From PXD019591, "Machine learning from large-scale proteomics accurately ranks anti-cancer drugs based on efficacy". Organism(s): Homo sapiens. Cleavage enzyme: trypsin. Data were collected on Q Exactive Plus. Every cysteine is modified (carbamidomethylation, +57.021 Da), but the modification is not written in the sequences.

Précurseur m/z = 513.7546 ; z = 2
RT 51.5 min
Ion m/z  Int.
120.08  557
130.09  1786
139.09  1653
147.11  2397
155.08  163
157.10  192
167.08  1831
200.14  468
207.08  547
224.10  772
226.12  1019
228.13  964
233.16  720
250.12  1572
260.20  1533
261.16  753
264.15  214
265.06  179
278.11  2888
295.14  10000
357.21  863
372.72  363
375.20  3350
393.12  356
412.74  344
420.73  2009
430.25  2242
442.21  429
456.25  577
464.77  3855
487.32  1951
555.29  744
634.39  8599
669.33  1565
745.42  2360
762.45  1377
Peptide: S[Phospho]PQFINLK
Match confidence: high, 99%
Elemental formula: C44H72N11O15P
Theoretical neutral mass: 1025.4947 Da
Precursor mass error: -0.0 ppm
Bond coverage: 6 of 7
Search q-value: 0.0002
Protein: PHD finger protein 3 (PHF3, Q92576)
Protein's organism: Homo sapiens
Peaks accounted for: 120.08: imm F | 130.09: y1-NH3 | 147.11: y1 | 167.08: b2-H3PO4 | 200.14: int(IN-CO) | 226.12: int(PQ) | 228.13: int(IN) | 233.16: int(FI-CO) | 260.20: y2 | 261.16: int(FI) | 265.06: b2 | 295.14: b3-H3PO4 | 357.21: y3-NH3 | 375.20: int(FIN) | 393.12: b3 | 430.25: y7^2 | 442.21: b4-H3PO4 | 464.77: precursor-H3PO4^2 | 487.32: y4 | 555.29: b5-H3PO4 | 634.39: y5 | 669.33: b6-H3PO4 | 745.42: y6-NH3 | 762.45: y6